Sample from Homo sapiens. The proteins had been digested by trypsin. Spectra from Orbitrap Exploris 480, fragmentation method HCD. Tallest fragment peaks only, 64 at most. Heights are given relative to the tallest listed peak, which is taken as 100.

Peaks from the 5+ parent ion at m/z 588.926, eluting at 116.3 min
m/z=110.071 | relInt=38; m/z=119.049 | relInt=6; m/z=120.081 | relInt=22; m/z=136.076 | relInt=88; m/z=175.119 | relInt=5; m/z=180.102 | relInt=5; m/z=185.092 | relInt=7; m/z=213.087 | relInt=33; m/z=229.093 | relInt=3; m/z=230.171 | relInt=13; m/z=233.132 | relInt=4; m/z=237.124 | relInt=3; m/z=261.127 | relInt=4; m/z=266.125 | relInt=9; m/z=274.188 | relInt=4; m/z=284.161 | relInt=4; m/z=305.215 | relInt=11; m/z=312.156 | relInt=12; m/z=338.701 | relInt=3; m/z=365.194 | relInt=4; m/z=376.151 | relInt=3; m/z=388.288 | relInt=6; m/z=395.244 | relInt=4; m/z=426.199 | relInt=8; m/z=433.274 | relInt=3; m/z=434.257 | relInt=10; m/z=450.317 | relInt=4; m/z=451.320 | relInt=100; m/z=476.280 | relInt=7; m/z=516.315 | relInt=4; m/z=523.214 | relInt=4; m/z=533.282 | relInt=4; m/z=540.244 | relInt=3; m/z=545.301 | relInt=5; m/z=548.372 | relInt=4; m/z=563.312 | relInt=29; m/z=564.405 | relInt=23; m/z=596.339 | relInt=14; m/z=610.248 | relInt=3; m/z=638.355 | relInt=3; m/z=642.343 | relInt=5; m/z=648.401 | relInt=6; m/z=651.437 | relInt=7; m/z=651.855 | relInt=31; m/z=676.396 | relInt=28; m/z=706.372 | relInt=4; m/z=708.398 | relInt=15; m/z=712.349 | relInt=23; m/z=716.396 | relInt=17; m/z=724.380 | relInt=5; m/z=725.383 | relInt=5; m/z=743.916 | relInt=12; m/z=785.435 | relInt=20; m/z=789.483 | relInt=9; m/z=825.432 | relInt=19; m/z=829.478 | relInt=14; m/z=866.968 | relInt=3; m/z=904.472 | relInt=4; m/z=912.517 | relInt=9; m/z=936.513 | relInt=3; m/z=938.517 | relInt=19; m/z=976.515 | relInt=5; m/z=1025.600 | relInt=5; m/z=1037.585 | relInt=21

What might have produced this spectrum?
(tmtpro)-EYDLIVHQLATYPDVNNSIK(tmtpro) (0.99)

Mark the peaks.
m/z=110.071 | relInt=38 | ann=Imm-H; m/z=119.049 | relInt=6 | ann=unassigned; m/z=120.081 | relInt=22 | ann=unassigned; m/z=136.076 | relInt=88 | ann=Imm-Y; m/z=175.119 | relInt=5 | ann=unassigned; m/z=180.102 | relInt=5 | ann=unassigned; m/z=185.092 | relInt=7 | ann=internal PD-CO; m/z=213.087 | relInt=33 | ann=internal PD; m/z=229.093 | relInt=3 | ann=internal NN; m/z=230.171 | relInt=13 | ann=unassigned; m/z=233.132 | relInt=4 | ann=unassigned; m/z=237.124 | relInt=3 | ann=unassigned; m/z=261.127 | relInt=4 | ann=unassigned; m/z=266.125 | relInt=9 | ann=internal HQ; m/z=274.188 | relInt=4 | ann=unassigned; m/z=284.161 | relInt=4 | ann=unassigned; m/z=305.215 | relInt=11 | ann=tag ion; m/z=312.156 | relInt=12 | ann=internal PDV; m/z=338.701 | relInt=3 | ann=unassigned; m/z=365.194 | relInt=4 | ann=internal VHQ; m/z=376.151 | relInt=3 | ann=internal YPD; m/z=388.288 | relInt=6 | ann=unassigned; m/z=395.244 | relInt=4 | ann=unassigned; m/z=426.199 | relInt=8 | ann=internal PDVN; m/z=433.274 | relInt=3 | ann=unassigned; m/z=434.257 | relInt=10 | ann=b1; m/z=450.317 | relInt=4 | ann=unassigned; m/z=451.320 | relInt=100 | ann=y1; m/z=476.280 | relInt=7 | ann=unassigned; m/z=516.315 | relInt=4 | ann=unassigned; m/z=523.214 | relInt=4 | ann=unassigned; m/z=533.282 | relInt=4 | ann=unassigned; m/z=540.244 | relInt=3 | ann=internal PDVNN; m/z=545.301 | relInt=5 | ann=unassigned; m/z=548.372 | relInt=4 | ann=unassigned; m/z=563.312 | relInt=29 | ann=unassigned; m/z=564.405 | relInt=23 | ann=y2; m/z=596.339 | relInt=14 | ann=unassigned; m/z=610.248 | relInt=3 | ann=unassigned; m/z=638.355 | relInt=3 | ann=unassigned; m/z=642.343 | relInt=5 | ann=unassigned; m/z=648.401 | relInt=6 | ann=unassigned; m/z=651.437 | relInt=7 | ann=y3; m/z=651.855 | relInt=31 | ann=b8^2+; m/z=676.396 | relInt=28 | ann=unassigned; m/z=706.372 | relInt=4 | ann=unassigned; m/z=708.398 | relInt=15 | ann=b9^2+; m/z=712.349 | relInt=23 | ann=b3; m/z=716.396 | relInt=17 | ann=unassigned; m/z=724.380 | relInt=5 | ann=unassigned; m/z=725.383 | relInt=5 | ann=unassigned; m/z=743.916 | relInt=12 | ann=b10^2+; m/z=785.435 | relInt=20 | ann=b11-H2O^2+; m/z=789.483 | relInt=9 | ann=unassigned; m/z=825.432 | relInt=19 | ann=b4; m/z=829.478 | relInt=14 | ann=unassigned; m/z=866.968 | relInt=3 | ann=b12-H2O^2+; m/z=904.472 | relInt=4 | ann=unassigned; m/z=912.517 | relInt=9 | ann=unassigned; m/z=936.513 | relInt=3 | ann=unassigned; m/z=938.517 | relInt=19 | ann=b5; m/z=976.515 | relInt=5 | ann=unassigned; m/z=1025.600 | relInt=5 | ann=unassigned; m/z=1037.585 | relInt=21 | ann=b6

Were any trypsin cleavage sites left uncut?
No missed cleavages.

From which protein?
Vacuolar protein sorting-associated protein 26A (VPS26A, O75436), residues 146 to 165.

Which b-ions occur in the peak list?
b1, b3, b4, b5, b6, b8, b9 and b10.

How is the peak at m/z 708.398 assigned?
The ion observed at m/z 708.398 is b9^2+. It represents the first 9 residues (EYDLIVHQL), charge 2+.